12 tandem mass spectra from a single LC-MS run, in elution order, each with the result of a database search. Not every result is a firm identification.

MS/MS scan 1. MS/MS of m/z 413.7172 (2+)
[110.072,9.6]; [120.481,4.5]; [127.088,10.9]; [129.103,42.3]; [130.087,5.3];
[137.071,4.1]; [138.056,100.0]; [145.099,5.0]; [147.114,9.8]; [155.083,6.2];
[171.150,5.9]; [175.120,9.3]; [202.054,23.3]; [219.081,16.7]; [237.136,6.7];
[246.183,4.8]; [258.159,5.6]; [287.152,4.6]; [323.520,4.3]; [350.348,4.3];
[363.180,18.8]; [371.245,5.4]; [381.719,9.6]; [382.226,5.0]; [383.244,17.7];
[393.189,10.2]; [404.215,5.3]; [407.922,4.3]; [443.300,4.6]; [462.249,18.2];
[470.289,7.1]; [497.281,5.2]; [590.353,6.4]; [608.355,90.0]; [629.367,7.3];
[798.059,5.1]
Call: AM(ox)PQHVK (prob. 80%)
Observed mass: 825.420 Da
Ions assigned: 147.114 (y1), 246.183 (y2), 383.244 (y3), 608.355 (y5), 219.081 (b2), 129.103 (y1-H2O), 130.087 (y1-NH3), 155.083 (b2-CH4SO), 381.719 (parent-CH4SO++), 363.180 (int. PQH), 462.249 (int. PQHV), 110.072 (H immonium)

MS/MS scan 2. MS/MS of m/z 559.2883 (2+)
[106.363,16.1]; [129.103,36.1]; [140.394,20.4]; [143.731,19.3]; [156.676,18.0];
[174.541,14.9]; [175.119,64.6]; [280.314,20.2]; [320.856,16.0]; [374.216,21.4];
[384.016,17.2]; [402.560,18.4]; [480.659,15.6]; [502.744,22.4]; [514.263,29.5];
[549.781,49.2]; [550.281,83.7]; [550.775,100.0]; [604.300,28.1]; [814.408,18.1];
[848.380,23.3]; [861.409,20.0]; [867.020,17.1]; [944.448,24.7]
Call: IREDNSVER (prob. 85%)
Precursor error: +8.7 ppm
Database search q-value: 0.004
Observed mass: 1116.562 Da
Ions assigned: 175.119 (y1), 604.300 (y5), 848.380 (y7), 502.744 (y8++), 514.263 (b4), 814.408 (b7), 550.281 (parent-H2O++), 550.775 (parent-NH3++)

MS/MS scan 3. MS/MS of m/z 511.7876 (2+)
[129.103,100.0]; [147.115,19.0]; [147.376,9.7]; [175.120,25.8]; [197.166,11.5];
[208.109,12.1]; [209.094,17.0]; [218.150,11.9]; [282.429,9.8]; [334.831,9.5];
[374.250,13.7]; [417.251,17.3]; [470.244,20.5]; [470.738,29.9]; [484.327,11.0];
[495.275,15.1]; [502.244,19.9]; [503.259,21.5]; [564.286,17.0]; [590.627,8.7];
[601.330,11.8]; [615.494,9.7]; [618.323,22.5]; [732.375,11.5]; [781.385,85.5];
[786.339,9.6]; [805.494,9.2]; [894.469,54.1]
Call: KLYEDAKR (prob. 95%)
Precursor error: +4.9 ppm
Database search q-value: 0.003
Observed mass: 1021.561 Da
Ions assigned: 175.120 (y1), 374.250 (y3), 618.323 (y5), 781.385 (y6), 894.469 (y7)

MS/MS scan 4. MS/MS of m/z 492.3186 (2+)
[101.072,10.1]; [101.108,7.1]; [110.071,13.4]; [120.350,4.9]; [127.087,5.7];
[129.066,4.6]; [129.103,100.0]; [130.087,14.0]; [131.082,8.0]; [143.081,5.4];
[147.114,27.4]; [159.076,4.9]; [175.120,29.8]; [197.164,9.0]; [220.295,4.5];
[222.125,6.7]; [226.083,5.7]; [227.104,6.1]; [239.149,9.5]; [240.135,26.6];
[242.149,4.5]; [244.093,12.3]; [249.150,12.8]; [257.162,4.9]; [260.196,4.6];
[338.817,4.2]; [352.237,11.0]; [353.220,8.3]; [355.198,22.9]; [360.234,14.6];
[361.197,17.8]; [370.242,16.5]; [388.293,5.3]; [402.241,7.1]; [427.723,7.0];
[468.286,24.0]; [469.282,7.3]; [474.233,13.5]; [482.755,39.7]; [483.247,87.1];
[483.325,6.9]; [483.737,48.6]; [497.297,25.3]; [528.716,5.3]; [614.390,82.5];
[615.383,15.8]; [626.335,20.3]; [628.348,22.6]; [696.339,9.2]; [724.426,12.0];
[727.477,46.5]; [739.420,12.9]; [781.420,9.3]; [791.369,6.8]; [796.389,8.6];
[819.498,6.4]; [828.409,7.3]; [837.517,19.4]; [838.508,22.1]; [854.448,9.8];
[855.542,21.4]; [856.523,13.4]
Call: unidentified
Observed mass: 982.623 Da

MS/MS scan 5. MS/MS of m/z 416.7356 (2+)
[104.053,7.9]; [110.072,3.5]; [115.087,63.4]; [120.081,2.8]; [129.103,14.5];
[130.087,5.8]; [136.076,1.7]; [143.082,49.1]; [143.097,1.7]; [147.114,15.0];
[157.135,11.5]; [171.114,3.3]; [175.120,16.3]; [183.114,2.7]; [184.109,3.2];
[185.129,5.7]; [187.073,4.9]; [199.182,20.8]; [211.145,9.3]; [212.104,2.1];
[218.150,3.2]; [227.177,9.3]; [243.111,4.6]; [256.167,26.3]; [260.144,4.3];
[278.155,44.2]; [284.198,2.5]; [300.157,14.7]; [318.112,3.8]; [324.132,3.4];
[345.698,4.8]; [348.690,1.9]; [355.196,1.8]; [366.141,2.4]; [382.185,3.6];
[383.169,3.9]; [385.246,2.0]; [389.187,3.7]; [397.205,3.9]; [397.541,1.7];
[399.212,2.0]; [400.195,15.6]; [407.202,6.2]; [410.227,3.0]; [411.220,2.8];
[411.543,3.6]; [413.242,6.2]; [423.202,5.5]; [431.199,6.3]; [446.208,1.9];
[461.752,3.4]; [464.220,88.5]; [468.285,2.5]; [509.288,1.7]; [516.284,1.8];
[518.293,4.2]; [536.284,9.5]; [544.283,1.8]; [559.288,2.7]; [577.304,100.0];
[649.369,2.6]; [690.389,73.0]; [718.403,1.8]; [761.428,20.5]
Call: AALLGEMK (prob. 98%)
Precursor error: +5.1 ppm
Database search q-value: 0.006
Observed mass: 831.457 Da
Ions assigned: 147.114 (y1), 278.155 (y2), 407.202 (y3), 464.220 (y4), 577.304 (y5), 690.389 (y6), 345.698 (y6++), 761.428 (y7), 143.082 (b2), 256.167 (b3), 129.103 (y1-H2O), 130.087 (y1-NH3), 260.144 (y2-H2O), 389.187 (y3-H2O), 446.208 (y4-H2O), 115.087 (a2), 157.135 (int. AL-CO), 171.114 (int. LG), 185.129 (int. AL), 187.073 (int. GE), 199.182 (int. LL-CO), 227.177 (int. LL), 284.198 (int. LLG), 300.157 (int. LGE), 318.112 (int. GEM), 413.242 (int. LLGE), 431.199 (int. LGEM), 104.053 (M immonium)

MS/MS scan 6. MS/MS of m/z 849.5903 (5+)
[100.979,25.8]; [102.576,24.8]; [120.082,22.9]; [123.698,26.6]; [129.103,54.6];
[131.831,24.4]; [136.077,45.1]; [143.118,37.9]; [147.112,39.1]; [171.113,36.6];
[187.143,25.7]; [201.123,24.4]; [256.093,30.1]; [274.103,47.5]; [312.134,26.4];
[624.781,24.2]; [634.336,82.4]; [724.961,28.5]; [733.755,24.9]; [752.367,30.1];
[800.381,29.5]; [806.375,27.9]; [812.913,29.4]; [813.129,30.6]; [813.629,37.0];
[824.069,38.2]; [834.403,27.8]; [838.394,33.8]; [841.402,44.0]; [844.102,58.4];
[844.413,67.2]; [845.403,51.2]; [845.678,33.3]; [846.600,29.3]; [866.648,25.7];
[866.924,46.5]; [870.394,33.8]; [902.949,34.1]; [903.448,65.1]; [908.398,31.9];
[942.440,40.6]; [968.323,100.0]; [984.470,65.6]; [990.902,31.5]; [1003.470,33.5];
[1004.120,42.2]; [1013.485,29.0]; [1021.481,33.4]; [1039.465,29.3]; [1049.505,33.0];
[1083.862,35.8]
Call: no confident match
Observed mass: 4242.915 Da

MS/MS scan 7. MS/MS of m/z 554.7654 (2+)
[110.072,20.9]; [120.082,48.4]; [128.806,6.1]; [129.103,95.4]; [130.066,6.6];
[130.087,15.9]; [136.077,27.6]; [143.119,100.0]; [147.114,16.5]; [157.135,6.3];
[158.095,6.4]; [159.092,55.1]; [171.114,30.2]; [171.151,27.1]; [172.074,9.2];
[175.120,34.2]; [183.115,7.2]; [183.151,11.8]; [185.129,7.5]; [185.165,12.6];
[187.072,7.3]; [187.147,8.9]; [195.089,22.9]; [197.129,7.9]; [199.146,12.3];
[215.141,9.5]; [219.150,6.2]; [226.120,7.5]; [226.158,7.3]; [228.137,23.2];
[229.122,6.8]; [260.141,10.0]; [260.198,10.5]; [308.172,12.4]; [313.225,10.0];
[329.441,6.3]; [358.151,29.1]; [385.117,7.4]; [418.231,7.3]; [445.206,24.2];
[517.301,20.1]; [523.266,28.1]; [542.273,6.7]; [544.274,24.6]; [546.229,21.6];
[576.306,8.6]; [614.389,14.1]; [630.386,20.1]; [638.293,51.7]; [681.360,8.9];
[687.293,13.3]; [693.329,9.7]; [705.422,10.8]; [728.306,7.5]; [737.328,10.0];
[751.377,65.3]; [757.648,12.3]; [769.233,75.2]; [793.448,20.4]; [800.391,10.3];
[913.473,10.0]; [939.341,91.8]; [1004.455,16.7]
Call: NGWLDANYR (prob. 85%)
Precursor error: +5.8 ppm
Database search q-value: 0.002
Observed mass: 1107.516 Da
Ions assigned: 175.120 (y1), 523.266 (y4), 638.293 (y5), 751.377 (y6), 172.074 (b2), 358.151 (b3), 158.095 (y1-NH3), 136.077 (Y immonium), 159.092 (W immonium)

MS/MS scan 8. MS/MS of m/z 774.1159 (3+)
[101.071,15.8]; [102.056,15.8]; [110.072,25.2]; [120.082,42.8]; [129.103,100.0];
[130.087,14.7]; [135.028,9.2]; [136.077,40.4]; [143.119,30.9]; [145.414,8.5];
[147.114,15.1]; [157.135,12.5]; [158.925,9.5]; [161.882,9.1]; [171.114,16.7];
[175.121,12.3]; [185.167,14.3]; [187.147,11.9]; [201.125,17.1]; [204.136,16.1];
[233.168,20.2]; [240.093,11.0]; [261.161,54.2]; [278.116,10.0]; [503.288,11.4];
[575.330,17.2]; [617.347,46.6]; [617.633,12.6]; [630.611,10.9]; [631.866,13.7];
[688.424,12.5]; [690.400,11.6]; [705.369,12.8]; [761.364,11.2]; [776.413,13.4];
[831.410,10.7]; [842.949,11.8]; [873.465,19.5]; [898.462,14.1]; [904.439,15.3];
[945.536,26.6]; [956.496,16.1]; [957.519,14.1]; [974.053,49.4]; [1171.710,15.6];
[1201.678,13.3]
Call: LFIPIKGNHELISQLPFTPR (prob. 90%)
Precursor error: +6.7 ppm
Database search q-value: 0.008
Observed mass: 2319.326 Da
Ions assigned: 175.121 (y1), 617.347 (y5), 945.536 (y8), 974.053 (y17++), 261.161 (b2), 575.330 (b10++), 631.866 (b11++), 688.424 (b12++), 233.168 (a2), 101.071 (Q immonium), 102.056 (E immonium), 110.072 (H immonium), 120.082 (F immonium)

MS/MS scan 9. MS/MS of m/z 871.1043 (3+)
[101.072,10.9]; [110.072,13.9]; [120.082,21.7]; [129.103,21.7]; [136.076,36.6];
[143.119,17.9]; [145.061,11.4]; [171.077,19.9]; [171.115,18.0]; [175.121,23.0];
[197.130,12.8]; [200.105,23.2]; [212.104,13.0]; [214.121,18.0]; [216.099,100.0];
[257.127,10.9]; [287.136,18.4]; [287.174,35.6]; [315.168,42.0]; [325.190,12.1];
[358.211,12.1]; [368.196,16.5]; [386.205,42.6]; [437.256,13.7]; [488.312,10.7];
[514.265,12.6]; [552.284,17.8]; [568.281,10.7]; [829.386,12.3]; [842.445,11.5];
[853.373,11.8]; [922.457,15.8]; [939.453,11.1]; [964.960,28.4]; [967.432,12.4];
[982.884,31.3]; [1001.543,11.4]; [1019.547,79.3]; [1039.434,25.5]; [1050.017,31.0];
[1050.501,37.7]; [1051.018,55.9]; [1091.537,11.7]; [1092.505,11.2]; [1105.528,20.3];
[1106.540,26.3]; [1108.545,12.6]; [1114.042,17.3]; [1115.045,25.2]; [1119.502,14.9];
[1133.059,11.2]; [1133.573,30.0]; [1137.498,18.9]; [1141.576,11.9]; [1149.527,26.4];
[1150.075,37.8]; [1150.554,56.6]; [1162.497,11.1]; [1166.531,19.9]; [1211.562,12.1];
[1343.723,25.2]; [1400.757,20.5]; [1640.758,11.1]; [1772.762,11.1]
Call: none found
Observed mass: 2610.291 Da

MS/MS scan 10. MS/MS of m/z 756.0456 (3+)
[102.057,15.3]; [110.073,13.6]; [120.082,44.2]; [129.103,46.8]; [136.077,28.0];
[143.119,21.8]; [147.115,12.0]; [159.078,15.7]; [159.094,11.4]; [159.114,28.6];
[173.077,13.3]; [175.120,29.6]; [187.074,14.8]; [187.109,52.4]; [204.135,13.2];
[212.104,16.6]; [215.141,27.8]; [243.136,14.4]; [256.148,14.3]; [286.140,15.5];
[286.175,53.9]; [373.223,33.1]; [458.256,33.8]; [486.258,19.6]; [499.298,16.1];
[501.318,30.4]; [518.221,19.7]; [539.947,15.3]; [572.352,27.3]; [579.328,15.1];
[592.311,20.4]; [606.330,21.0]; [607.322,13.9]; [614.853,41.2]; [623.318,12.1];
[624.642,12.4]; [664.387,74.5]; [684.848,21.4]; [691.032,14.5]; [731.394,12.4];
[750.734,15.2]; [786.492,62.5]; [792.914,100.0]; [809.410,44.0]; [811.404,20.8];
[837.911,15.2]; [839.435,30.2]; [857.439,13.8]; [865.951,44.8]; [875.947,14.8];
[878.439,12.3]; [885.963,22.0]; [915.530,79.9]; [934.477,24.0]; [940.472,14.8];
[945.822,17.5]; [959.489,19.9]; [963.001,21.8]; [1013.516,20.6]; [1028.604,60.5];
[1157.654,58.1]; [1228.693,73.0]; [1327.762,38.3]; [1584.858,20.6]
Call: unassigned
Observed mass: 2265.115 Da

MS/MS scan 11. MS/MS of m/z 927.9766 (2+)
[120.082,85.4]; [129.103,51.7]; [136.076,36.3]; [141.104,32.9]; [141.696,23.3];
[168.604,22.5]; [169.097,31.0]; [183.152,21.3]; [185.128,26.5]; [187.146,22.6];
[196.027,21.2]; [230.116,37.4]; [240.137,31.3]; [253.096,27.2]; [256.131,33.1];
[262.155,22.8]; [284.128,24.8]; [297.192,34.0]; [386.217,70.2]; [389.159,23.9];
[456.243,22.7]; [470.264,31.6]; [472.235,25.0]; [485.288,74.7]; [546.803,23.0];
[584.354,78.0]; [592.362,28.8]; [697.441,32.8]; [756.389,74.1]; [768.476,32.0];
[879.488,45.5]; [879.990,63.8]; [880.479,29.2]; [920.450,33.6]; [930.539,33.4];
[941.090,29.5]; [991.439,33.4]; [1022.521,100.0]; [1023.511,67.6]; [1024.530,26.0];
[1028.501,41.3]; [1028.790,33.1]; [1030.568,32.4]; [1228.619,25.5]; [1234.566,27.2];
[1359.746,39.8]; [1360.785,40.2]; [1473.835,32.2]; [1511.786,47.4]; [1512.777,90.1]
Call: unassigned
Observed mass: 1853.939 Da

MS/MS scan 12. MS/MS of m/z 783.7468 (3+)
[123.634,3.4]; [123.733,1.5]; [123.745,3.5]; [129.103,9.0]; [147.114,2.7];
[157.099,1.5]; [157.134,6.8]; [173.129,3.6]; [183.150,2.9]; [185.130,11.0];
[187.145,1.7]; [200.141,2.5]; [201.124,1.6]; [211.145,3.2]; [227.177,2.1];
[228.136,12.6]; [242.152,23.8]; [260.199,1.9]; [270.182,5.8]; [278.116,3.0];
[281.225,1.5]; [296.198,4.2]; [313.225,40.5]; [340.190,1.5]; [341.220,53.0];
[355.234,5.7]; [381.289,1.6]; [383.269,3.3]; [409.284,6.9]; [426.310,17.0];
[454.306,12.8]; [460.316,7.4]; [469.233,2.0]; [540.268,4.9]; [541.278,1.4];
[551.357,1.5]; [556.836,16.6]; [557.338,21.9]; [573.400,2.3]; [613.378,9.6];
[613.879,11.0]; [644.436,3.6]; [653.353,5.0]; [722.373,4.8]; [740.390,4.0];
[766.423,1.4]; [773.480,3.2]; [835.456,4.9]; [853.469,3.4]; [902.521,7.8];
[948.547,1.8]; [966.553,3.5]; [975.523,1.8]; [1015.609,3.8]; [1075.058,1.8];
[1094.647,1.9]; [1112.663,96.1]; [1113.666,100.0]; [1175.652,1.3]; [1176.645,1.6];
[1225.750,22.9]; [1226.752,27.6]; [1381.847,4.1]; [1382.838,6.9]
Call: no peptide assigned
Observed mass: 2348.219 Da
A peptide near this m/z would explain some peaks: LAGVLPIEEAISLLK, charge 2, m/z 783.48; its peaks: 147.114 (y1), 185.130 (b2), 242.152 (b3), 260.199 (y2), 341.220 (b4), 454.306 (b5), 460.316 (y4), 551.357 (b6), 573.400 (y5), 644.436 (y6), 773.480 (y7), 902.521 (y8), 1015.609 (y9), 1112.663 (y10)

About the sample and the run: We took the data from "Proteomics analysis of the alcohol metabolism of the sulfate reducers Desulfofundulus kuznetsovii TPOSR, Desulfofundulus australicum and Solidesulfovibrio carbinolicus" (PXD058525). Label-free proteomics of sulfate-reducing bacteria grown on different alcohols as electron donors, with lactate as a non-alcohol control, to identify the alcohol dehydrogenases and aldehyde oxidoreductases used. Desulfofundulus kuznetsovii TPOSR was grown on methanol, ethanol, propanediols, butanol, pentanol and heptanol, with and without cobalt and vitamin B12. Desulfofundulus australicum and Solidesulfovibrio carbinolicus were grown on methanol, ethanol and lactate, in biological triplicates. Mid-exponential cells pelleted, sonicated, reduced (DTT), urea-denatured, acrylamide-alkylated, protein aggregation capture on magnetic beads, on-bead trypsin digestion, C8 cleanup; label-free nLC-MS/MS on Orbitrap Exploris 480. Conditions of this sample: material: cells; genotype: wild type; treatment: electron donor: methanol; dose: 20 mM; medium: sulfate basal medium with cobalt and vitamin B12; time: mid-exponential phase. The digestion used trypsin. Instrument: Orbitrap Exploris 480 (fragmentation by HCD).